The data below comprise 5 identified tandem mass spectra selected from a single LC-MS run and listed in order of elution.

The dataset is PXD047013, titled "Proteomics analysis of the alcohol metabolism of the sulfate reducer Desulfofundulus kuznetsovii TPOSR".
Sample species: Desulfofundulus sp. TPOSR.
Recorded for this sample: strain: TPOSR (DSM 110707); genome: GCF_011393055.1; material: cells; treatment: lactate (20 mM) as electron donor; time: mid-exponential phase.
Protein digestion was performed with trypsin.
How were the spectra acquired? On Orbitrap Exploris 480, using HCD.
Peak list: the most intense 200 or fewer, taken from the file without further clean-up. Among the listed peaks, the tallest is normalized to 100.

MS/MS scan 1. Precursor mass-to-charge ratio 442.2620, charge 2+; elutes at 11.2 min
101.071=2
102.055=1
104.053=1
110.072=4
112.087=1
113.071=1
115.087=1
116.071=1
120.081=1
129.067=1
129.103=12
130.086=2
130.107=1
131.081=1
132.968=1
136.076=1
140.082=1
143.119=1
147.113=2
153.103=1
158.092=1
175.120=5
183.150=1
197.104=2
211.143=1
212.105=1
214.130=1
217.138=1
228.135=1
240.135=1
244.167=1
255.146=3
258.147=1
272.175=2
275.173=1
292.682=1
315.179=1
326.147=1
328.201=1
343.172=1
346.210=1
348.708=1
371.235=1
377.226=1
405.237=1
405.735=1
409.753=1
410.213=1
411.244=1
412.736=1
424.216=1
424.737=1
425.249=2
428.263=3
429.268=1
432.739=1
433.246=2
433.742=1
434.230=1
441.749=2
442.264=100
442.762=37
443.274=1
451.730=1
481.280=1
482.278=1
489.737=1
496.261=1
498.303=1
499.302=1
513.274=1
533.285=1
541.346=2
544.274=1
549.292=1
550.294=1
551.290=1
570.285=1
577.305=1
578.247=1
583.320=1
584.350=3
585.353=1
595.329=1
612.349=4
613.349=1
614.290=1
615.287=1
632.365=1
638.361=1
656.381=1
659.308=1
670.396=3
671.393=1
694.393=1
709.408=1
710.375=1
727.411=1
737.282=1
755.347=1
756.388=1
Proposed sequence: GRELGVPR
Confidence in the match: 99%
Lower-ranked matches: n/a
Explained intensity: 16%
Precursor neutral mass: 882.509 Da
Interpreted peaks: y1 = 175.120 | y2 = 272.175 | y3 = 371.235 | y4 = 428.263 | y5 = 541.346 | y6 = 670.396 | b2 = 214.130 | b3 = 343.172 | b5 = 513.274 | b6 = 612.349 | b7 = 709.408 | y1-NH3 = 158.092 | y2-NH3 = 255.146 | y7-NH3(2+) = 405.237 | b2-NH3 = 197.104 | b3-NH3 = 326.147 | b5-NH3 = 496.261 | b6-NH3 = 595.329 | a3 = 315.179 | a6 = 584.350 | immonium E = 102.055 | immonium R-NH3 = 112.087 | y7-NH3(2+) iso1 = 405.735 | y4 iso1 = 429.268 | a6 iso1 = 585.353 | b6 iso1 = 613.349

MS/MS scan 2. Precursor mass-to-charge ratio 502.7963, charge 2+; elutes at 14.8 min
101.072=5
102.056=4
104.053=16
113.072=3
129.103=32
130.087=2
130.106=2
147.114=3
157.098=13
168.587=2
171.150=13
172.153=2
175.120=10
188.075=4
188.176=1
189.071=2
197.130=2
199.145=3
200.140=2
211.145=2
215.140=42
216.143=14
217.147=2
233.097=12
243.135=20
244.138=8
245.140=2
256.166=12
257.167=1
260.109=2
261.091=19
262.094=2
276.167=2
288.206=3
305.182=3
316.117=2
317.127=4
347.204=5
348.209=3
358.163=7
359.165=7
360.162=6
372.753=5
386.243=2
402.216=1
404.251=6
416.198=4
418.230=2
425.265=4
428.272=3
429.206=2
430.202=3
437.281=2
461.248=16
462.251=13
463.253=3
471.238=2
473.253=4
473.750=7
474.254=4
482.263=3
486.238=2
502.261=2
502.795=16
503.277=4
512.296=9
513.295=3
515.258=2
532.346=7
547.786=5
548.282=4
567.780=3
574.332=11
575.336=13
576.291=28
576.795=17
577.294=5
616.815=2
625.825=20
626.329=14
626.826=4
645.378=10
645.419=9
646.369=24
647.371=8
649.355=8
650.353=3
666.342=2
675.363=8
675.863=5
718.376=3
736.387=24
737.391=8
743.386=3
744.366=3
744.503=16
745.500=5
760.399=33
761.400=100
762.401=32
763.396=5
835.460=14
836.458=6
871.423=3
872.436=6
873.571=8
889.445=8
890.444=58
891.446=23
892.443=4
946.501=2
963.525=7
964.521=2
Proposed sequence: MEVLKVSAK
Confidence in the match: 90%
Lower-ranked matches: n/a
Explained intensity: 18%
Precursor neutral mass: 1003.578 Da
Interpreted peaks: y1 = 147.114 | y3 = 305.182 | y4 = 404.251 | y5 = 532.346 | y6 = 645.419 | y7 = 744.503 | y7(2+) = 372.753 | y8(2+) = 437.281 | b2 = 261.091 | b3 = 360.162 | b4 = 473.253 | y1-H2O = 129.103 | y1-NH3 = 130.087 | y2-H2O = 200.140 | y4-H2O = 386.243 | y8-H2O(2+) = 428.272 | a2 = 233.097 | prec(2+) = 502.795 | immonium E = 102.056 | immonium M = 104.053 | y1-H2O iso1 = 130.106 | b2 iso1 = 262.094 | y7 iso1 = 745.500
Probably mixed in: IEDALNATR (2+, m/z 501.77): y1 = 175.120 | b2 = 243.135 | y2 = 276.167 | y3 = 347.204 | b3 = 358.163 | y4 = 461.248 | y5 = 574.332 | y7 = 760.399 | y8 = 889.445

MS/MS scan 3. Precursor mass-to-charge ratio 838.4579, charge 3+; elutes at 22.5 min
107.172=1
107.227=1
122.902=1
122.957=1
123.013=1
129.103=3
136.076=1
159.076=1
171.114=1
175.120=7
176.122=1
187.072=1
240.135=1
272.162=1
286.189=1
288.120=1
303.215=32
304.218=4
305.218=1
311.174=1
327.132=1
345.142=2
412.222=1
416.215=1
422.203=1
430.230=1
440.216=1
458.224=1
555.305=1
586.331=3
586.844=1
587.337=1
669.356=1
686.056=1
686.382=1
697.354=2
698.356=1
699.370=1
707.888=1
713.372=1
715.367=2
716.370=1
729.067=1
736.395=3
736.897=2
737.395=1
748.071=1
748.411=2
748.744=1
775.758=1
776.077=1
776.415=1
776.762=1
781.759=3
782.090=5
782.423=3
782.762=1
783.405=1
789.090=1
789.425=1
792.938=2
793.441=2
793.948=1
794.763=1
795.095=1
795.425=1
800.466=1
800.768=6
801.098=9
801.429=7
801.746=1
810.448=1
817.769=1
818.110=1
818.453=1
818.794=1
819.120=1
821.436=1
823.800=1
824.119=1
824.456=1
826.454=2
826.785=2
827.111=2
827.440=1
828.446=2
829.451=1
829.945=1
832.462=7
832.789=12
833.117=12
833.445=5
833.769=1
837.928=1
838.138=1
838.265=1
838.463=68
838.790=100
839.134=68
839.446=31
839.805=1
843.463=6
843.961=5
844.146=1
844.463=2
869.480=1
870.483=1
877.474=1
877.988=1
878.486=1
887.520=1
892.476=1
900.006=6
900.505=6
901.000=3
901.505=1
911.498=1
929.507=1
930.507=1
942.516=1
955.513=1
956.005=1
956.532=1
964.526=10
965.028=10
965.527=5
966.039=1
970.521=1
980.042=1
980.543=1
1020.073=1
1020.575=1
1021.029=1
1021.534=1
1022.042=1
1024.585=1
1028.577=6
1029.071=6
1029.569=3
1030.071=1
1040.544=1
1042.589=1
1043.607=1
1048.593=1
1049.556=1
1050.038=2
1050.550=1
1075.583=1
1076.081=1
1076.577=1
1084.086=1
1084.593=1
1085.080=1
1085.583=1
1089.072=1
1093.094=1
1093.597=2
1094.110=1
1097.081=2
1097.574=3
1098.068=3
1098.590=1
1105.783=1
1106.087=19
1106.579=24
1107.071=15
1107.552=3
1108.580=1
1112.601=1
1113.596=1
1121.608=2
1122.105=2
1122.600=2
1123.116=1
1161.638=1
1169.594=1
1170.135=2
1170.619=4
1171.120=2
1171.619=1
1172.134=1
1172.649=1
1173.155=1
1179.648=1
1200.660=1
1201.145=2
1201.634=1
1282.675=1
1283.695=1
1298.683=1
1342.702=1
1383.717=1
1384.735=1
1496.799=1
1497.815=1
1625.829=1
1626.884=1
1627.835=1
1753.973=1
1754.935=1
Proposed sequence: IGTGEKELTLGNETVLFRHDKR
Confidence in the match: 99%
Lower-ranked matches: n/a
Explained intensity: 66%
Precursor neutral mass: 2512.352 Da
Interpreted peaks: y1 = 175.120 | y2 = 303.215 | y4 = 555.305 | y11(2+) = 707.888 | y12(2+) = 736.395 | y13(2+) = 792.938 | y14(2+) = 843.463 | y15(2+) = 900.006 | y16(2+) = 964.526 | y17(2+) = 1028.577 | y18(2+) = 1093.094 | y19(2+) = 1121.608 | y19(3+) = 748.071 | y20(3+) = 781.759 | y21(2+) = 1200.660 | y21(3+) = 800.768 | b2 = 171.114 | b3 = 272.162 | b5 = 458.224 | b6 = 586.331 | b7 = 715.367 | b8 = 828.446 | b9 = 929.507 | b10 = 1042.589 | b13 = 1342.702 | b18(2+) = 980.042 | b20(2+) = 1106.087 | b21(2+) = 1170.135 | y2-NH3 = 286.189 | y10-NH3 = 1283.695 | y11-NH3(2+) = 699.370 | y16-H2O(2+) = 955.513 | y16-NH3(2+) = 956.005 | y17-NH3(2+) = 1020.073 | y18-H2O(2+) = 1084.086 | y19-H2O(2+) = 1112.601 | b4-H2O = 311.174 | b5-H2O = 440.216 | b7-H2O = 697.354 | b8-H2O = 810.448 | b9-H2O = 911.498 | b10-H2O = 1024.585 | b14-H2O(2+) = 713.372 | b20-H2O(2+) = 1097.081 | b20-NH3(2+) = 1097.574 | a5 = 430.230 | a9 = 901.505 | prec-H2O(3+) = 832.462 | prec-NH3(3+) = 832.789 | prec(3+) = 838.463 | internal GT = 159.076 | internal GE = 187.072 | internal TGE = 288.120 | internal NET-H2O = 327.132 | internal NET = 345.142 | internal TGEK = 416.215 | y1 iso1 = 176.122 | y2 iso1 = 304.218 | y2 iso2 = 305.218 | b6 iso1 = 587.337 | b7-H2O iso1 = 698.356 | b7 iso1 = 716.370 | y12(2+) iso1 = 736.897 | y12(2+) iso2 = 737.395 | y19(3+) iso1 = 748.411 | y19(3+) iso2 = 748.744 | y20(3+) iso1 = 782.090 | y20(3+) iso2 = 782.423 | y20(3+) iso3 = 782.762 | y13(2+) iso1 = 793.441 | y13(2+) iso2 = 793.948 | y21(3+) iso1 = 801.098 | y21(3+) iso2 = 801.429 | b8 iso1 = 829.451 | prec-NH3(3+) iso1 = 833.117 | prec-NH3(3+) iso2 = 833.445 | prec(3+) iso1 = 838.790 | y14(2+) iso1 = 843.961 | y14(2+) iso2 = 844.463 | y15(2+) iso1 = 900.505 | y15(2+) iso2 = 901.000 | b9 iso1 = 930.507 | y16(2+) iso1 = 965.028 | y16(2+) iso2 = 965.527 | b18(2+) iso1 = 980.543 | y17-NH3(2+) iso1 = 1020.575 | y17(2+) iso1 = 1029.071 | y17(2+) iso2 = 1029.569 | y17(2+) iso3 = 1030.071 | y18-H2O(2+) iso1 = 1084.593 | y18(2+) iso1 = 1093.597 | b20-NH3(2+) iso1 = 1098.068 | y19(2+) iso1 = 1122.105 | y19(2+) iso2 = 1122.600

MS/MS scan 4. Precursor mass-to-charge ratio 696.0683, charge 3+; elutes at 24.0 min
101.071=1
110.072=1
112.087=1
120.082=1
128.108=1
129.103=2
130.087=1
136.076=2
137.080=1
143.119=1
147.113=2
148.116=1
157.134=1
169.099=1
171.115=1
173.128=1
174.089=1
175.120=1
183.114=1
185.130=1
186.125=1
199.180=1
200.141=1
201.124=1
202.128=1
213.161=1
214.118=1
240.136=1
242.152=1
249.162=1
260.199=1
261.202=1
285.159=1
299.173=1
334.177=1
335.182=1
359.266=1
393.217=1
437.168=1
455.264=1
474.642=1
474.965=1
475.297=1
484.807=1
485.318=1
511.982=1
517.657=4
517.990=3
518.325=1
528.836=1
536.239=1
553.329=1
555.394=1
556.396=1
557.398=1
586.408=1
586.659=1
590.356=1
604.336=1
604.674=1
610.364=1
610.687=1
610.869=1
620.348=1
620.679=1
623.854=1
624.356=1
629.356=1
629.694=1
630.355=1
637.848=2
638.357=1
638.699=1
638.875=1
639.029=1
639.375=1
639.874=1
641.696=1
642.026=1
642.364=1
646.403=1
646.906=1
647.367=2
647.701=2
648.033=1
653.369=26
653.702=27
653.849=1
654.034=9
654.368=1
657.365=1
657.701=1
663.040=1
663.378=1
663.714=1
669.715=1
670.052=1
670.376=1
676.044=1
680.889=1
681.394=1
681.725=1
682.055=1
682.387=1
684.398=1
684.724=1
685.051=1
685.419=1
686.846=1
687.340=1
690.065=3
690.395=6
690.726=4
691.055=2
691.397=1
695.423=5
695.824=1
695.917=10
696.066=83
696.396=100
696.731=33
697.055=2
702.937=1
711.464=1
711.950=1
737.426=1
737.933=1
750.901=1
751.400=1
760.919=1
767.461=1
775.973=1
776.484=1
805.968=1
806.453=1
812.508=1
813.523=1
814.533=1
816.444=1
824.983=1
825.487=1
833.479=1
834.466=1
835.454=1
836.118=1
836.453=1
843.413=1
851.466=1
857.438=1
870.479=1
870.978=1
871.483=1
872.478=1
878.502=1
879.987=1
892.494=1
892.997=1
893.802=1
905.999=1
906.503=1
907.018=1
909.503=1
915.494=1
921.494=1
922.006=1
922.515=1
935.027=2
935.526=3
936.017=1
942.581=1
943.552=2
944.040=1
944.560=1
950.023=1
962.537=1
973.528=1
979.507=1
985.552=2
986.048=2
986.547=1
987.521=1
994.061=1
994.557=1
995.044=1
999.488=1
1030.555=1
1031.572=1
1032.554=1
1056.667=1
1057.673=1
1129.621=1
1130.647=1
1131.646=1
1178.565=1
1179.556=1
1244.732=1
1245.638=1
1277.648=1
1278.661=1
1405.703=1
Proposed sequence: VTGYDELLARRPELAVRK
Confidence in the match: 99%
Lower-ranked matches: n/a
Explained intensity: 64%
Precursor neutral mass: 2085.183 Da
Interpreted peaks: y1 = 147.113 | y5 = 586.408 | y7 = 812.508 | y8(2+) = 484.807 | y12(2+) = 711.464 | y13(2+) = 775.973 | y16(2+) = 943.552 | y17(2+) = 994.061 | y17(3+) = 663.040 | b2 = 201.124 | b5 = 536.239 | b11(2+) = 637.848 | b13(2+) = 750.901 | b16(2+) = 892.494 | y1-H2O = 129.103 | y1-NH3 = 130.087 | y11-NH3(2+) = 646.403 | y12-NH3(2+) = 702.937 | y13-NH3(2+) = 767.461 | y14-NH3(2+) = 824.983 | y16-NH3(2+) = 935.027 | y17-NH3(2+) = 985.552 | b2-H2O = 183.114 | b3-H2O = 240.136 | a2 = 173.128 | prec-H2O(3+) = 690.065 | prec-NH3(3+) = 690.395 | prec(3+) = 696.066 | internal TGYD = 437.168 | immonium R-NH3 = 112.087 | immonium Y = 136.076 | immonium Y iso1 = 137.080 | y1 iso1 = 148.116 | b2 iso1 = 202.128 | y11-NH3(2+) iso1 = 646.906 | y17(3+) iso1 = 663.378 | y17(3+) iso2 = 663.714 | prec-NH3(3+) iso1 = 690.726 | prec-NH3(3+) iso2 = 691.055 | prec(3+) iso1 = 696.396 | prec(3+) iso2 = 696.731 | b13(2+) iso1 = 751.400 | y14-NH3(2+) iso1 = 825.487 | b16(2+) iso1 = 892.997 | y16-NH3(2+) iso1 = 935.526 | y17-NH3(2+) iso1 = 986.048 | y17-NH3(2+) iso2 = 986.547 | y17(2+) iso1 = 994.557

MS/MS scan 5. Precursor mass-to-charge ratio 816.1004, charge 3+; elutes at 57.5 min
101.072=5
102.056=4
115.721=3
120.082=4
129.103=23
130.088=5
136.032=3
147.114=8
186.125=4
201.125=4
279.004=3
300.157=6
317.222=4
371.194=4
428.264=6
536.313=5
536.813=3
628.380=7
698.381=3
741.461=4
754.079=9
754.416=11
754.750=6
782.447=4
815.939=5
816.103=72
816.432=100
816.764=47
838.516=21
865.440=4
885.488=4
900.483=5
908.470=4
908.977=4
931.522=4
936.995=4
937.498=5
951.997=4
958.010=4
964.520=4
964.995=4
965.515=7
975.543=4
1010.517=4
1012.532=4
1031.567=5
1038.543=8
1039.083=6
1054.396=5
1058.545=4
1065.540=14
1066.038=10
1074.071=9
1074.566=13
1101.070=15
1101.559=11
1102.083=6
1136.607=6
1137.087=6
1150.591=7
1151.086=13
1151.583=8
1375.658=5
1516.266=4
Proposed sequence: ADIAFIGTWRDEIRIDQEAVK
Confidence in the match: 90%
Lower-ranked matches: n/a
Explained intensity: 72%
Precursor neutral mass: 2445.279 Da
Interpreted peaks: y1 = 147.114 | y3 = 317.222 | y9(2+) = 536.313 | y15(2+) = 908.470 | y17(2+) = 1038.543 | y18(2+) = 1074.071 | y19(3+) = 754.079 | b3 = 300.157 | b4 = 371.194 | b12 = 1375.658 | b16(2+) = 936.995 | b18(2+) = 1065.540 | b19(2+) = 1101.070 | b20(2+) = 1150.591 | y1-H2O = 129.103 | y1-NH3 = 130.088 | prec(3+) = 816.103 | immonium Q = 101.072 | immonium E = 102.056 | immonium F = 120.082 | y9(2+) iso1 = 536.813 | y19(3+) iso1 = 754.416 | y19(3+) iso2 = 754.750 | prec(3+) iso1 = 816.432 | prec(3+) iso2 = 816.764 | y15(2+) iso1 = 908.977 | b16(2+) iso1 = 937.498 | b18(2+) iso1 = 1066.038 | y18(2+) iso1 = 1074.566 | b20(2+) iso1 = 1151.086 | b20(2+) iso2 = 1151.583